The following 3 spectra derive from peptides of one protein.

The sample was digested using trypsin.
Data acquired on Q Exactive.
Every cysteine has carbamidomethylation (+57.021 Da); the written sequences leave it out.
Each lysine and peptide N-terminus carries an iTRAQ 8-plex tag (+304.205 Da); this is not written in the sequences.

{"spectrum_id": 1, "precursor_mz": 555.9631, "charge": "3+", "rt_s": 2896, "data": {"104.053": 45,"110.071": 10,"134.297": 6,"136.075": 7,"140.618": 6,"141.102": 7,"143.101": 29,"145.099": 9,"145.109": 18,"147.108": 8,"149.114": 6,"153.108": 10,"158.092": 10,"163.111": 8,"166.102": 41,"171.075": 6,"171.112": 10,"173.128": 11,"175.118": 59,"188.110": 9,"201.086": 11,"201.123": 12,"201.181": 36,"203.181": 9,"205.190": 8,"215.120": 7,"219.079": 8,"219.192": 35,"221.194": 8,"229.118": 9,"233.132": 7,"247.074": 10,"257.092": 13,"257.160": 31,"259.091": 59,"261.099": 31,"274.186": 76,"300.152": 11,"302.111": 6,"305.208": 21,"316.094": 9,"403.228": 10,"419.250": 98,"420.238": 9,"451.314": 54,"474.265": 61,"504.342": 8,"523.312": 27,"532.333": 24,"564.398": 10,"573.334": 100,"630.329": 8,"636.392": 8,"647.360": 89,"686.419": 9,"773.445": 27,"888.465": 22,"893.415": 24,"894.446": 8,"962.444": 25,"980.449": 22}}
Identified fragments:
175.118: y1
274.186: y2
403.228: y3
474.265: y4
573.334: y5
686.419: y6
419.250: b1
532.333: b2
647.360: b3
980.449: b6
158.092: y1-NH3
257.160: y2-NH3
630.329: b3-NH3
962.444: b6-H2O
504.342: a2
171.112: int(VA)
201.086: int(AE)
201.123: int(LD-CO)
229.118: int(LD)
300.152: int(DAI)
104.053: immonium M
Potential peptides: {"NLDM[Oxidation]DAIVAEVR": 0.99}

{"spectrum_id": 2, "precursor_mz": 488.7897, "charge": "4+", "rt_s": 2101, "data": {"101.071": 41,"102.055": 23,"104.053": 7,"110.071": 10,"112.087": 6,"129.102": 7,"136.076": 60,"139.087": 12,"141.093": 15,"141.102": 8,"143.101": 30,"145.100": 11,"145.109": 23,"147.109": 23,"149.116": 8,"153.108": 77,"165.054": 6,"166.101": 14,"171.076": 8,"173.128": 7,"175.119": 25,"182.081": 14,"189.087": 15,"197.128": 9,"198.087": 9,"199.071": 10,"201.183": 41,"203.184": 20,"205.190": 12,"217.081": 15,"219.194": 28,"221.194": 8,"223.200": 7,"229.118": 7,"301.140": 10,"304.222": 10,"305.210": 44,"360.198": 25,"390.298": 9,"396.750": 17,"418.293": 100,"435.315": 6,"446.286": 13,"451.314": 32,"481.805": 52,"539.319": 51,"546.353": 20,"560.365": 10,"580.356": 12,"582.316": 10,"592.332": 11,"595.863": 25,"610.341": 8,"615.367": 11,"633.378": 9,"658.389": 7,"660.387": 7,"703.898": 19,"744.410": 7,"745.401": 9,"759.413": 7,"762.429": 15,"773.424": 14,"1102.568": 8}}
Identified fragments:
175.119: y1
360.198: y3
396.750: y4 2+
446.286: y5 2+
481.805: y6 2+
539.319: y7 2+
595.863: y8 2+
660.387: y9 2+
703.898: y10 2+
418.293: b1
546.353: b2
762.429: b4
759.413: y11-NH3 2+
744.410: b4-H2O
745.401: b4-NH3
390.298: a1
101.071: immonium Q
102.055: immonium E
112.087: immonium R-NH3
305.210: whole tag
Potential peptides: {"LQSEIDAVKGQR": 0.99}

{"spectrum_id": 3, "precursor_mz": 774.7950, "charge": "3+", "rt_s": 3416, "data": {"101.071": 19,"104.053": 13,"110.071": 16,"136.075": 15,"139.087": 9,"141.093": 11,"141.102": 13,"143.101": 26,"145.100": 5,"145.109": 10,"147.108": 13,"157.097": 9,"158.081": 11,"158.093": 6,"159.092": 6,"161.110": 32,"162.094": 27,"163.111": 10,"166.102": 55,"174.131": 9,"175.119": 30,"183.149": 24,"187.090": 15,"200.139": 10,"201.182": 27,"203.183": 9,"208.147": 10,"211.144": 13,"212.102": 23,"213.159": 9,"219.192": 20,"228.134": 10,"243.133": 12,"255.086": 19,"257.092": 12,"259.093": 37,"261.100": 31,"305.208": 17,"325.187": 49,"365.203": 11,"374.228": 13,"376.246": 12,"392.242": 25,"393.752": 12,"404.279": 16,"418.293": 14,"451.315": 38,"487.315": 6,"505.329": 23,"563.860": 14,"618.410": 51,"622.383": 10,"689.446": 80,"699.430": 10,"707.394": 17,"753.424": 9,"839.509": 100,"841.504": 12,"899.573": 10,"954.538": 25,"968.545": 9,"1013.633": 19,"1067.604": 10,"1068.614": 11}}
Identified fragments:
175.119: y1
839.509: y7
954.538: y8
1067.604: y9
392.242: b1
505.329: b2
618.410: b3
689.446: b4
899.573: b6
1013.633: b7
158.093: y1-NH3
487.315: b2-H2O
325.187: int(PLN)
101.071: immonium Q
1068.614: y9 13C
Potential peptides: {"SLLAPLNLEIDPNIQIVR": 0.99}

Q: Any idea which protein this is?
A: Keratin-like protein (C1KH73).

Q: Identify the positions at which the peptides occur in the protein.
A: SLLAPLNLEIDPNIQIVR (38-55), NLDMDAIVAEVR (220-231), LQSEIDAVKGQR (284-295).

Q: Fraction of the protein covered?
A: The peptides cover 42 of the 370 residues, i.e. 11%.